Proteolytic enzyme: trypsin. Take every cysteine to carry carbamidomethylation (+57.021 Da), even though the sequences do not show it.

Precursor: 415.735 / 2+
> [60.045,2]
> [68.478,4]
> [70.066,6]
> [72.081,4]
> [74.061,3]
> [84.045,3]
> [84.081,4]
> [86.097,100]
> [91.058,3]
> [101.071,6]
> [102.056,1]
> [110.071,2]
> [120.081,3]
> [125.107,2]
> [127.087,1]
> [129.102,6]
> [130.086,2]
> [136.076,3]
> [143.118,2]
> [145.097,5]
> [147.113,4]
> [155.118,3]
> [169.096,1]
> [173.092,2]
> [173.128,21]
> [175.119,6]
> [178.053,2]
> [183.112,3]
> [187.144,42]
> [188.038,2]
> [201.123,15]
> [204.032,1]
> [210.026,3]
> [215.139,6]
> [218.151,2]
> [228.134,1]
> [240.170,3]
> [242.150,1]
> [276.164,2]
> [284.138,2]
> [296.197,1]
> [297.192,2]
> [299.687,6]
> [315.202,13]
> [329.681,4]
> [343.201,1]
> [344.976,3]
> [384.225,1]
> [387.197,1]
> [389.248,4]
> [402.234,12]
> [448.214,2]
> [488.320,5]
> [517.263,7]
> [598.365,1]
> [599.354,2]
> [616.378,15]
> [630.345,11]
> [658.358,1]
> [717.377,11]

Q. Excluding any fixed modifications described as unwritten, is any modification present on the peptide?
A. No, there is none to report.

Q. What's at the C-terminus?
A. Lysine, i.e. K.

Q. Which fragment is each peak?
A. immonium S 60.045, immonium P 70.066, immonium K-NH3 84.081, immonium L/I 86.097, y1-H2O+ 129.102, y1-NH3+ 130.086, y1+ 147.113, internal-PA 169.096, a2+ 173.128, b2-H2O+ 183.112, b2+ 201.123, y2+ 218.151, b3-H2O+ 296.197, y3-H2O+ 297.192, y3+ 315.202, y4-H2O+ 384.225, y4+ 402.234, y5+ 517.263, y6+ 630.345, y7+ 717.377

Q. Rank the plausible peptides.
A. LSLDSPAK, 99%

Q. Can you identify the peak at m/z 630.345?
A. That peak, m/z 630.345, is y6+: the last 6 residues (LDSPAK), charge 1+.

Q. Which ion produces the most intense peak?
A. m/z: 86.097 | Ion: immonium L/I | Description: the immonium ion of leucine or isoleucine